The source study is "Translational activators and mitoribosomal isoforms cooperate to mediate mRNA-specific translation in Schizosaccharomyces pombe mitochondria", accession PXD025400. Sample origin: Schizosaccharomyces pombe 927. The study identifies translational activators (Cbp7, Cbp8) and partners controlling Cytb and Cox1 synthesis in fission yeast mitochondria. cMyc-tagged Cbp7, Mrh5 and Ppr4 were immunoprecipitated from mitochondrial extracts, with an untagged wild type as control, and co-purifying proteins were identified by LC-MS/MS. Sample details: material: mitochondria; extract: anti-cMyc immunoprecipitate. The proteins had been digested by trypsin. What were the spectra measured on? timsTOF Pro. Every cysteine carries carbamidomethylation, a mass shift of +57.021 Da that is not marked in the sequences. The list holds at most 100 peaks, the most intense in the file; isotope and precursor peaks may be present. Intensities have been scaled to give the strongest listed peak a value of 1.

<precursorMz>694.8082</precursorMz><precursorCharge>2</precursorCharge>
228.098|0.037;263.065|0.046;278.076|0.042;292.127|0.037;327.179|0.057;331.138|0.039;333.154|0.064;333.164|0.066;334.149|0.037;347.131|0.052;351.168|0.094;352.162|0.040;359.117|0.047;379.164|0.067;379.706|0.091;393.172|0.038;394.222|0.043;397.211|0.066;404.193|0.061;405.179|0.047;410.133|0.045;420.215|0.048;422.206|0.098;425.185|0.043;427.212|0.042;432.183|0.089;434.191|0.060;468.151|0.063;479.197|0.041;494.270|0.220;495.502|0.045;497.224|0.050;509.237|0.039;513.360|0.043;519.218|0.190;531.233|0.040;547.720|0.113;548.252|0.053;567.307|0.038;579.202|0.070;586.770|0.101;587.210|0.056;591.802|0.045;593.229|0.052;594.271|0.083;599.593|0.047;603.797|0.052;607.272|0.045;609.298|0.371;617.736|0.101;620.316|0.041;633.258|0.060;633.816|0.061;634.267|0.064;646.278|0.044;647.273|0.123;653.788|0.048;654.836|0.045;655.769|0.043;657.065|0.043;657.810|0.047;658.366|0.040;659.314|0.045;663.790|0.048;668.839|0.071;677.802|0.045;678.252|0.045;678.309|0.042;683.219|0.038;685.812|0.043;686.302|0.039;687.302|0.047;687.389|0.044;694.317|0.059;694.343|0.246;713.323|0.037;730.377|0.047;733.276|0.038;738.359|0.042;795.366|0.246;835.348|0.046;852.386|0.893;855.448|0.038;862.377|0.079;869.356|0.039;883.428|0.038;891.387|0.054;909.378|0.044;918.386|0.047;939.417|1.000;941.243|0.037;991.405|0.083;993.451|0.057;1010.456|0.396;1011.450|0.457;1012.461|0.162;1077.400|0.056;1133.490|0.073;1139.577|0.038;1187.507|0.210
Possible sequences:
- GTGYASGGEDGYVR | 90%
Chemical formula: C58H85N17O23
Calculated monoisotopic mass: 1387.6004 Da
Share of listed intensity explained: 42%
Cleavages seen: 6 of 13
Organism: Schizosaccharomyces pombe
Precursor neutral mass: 1387.602 Da
Residues whose order the peaks leave open: G1-Y4, G8-E9, G11-R14
Ion assignments: 494.270 y4, 609.298 y5, 795.366 y7, 852.386 y8, 939.417 y9, 1010.456 y10, 379.164 b4, 497.224 y10-NH3^2, 432.183 b5-H2O, 519.218 b6-H2O, 633.258 b8-H2O, 351.168 a4, 685.812 prec-H2O^2, 686.302 prec-NH3^2, 292.127 int. GYA, 359.117 int. GGED